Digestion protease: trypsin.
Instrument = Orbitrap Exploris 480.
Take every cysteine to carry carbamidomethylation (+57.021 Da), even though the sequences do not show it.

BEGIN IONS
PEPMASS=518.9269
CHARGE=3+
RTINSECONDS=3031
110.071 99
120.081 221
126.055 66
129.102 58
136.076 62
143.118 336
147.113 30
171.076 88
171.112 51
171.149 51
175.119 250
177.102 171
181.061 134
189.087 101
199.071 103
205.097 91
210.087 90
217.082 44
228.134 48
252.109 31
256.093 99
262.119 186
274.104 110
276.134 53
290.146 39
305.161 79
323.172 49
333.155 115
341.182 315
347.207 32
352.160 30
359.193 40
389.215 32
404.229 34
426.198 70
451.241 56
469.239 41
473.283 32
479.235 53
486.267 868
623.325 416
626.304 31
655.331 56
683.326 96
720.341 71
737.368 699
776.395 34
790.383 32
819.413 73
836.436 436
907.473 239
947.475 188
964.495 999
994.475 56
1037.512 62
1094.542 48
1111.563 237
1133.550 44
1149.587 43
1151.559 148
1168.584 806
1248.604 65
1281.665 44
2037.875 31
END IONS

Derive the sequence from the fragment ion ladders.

The precursor at m/z 518.9269, charge 3+, has a neutral mass of 1553.759 Da.

The y series goes from the C-terminus, and its starting value is water plus a proton (19.018):
y1 175.119: +156.101 = R
y2 290.146: +115.027 = D
y3 389.215: +99.069 = V
y4 486.267: +97.052 = P
y5 623.325: +137.058 = H
y6 737.368: +114.043 = N
y7 836.436: +99.068 = V
y8 907.473: +71.037 = A
y9 964.495: +57.022 = G
y10 1111.563: +147.068 = F
y11 1168.584: +57.021 = G
y12 1281.665: +113.081 = L/I
End of the y ladder to MH+: 273.10 = a gap (could be C(+57.02) + L/I, or S + W, in either order)

b ladder as read from the N-terminus, with a proton (1.007) as the base:
b2 217.082: +216.075 = a gap (could be D + T, or E + S, in either order)
b3 274.104: +57.022 = G

From these steps alone: (216.075 Da)GLGFGAVNHPVDR. L stands for leucine or isoleucine, which have the same mass.

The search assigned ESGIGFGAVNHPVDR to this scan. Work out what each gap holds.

Gap 216.075 -> ES (216.075)
Peptide mass: 1553.759 Da (calculated).

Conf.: confident
Peak annotations: 175.119 -> y_1 | 290.146 -> y_2 | 389.215 -> y_3 | 486.267 -> y_4 | 623.325 -> y_5 | 737.368 -> y_6 | 836.436 -> y_7 | 907.473 -> y_8 | 964.495 -> y_9 | 1111.563 -> y_10 | 1168.584 -> y_11 | 1281.665 -> y_12 | 217.082 -> b_2 | 274.104 -> b_3 | 469.239 -> y_4-17 | 720.341 -> y_6-17 | 819.413 -> y_7-17 | 947.475 -> y_9-17 | 1094.542 -> y_10-17 | 1151.559 -> y_11-17 | 199.071 -> b_2-18 | 256.093 -> b_3-18 | 426.198 -> b_5-18 | 1248.604 -> b_13-17 | 189.087 -> a_2 | 143.118 -> internal-GI-28 | 171.112 -> internal-GI | 177.102 -> internal-GF-28 | 205.097 -> internal-GF | 228.134 -> internal-GIG | 252.109 -> internal-NH | 262.119 -> internal-GFG | 276.134 -> internal-FGA | 333.155 -> internal-GFGA | 110.071 -> imm. H | 120.081 -> imm. F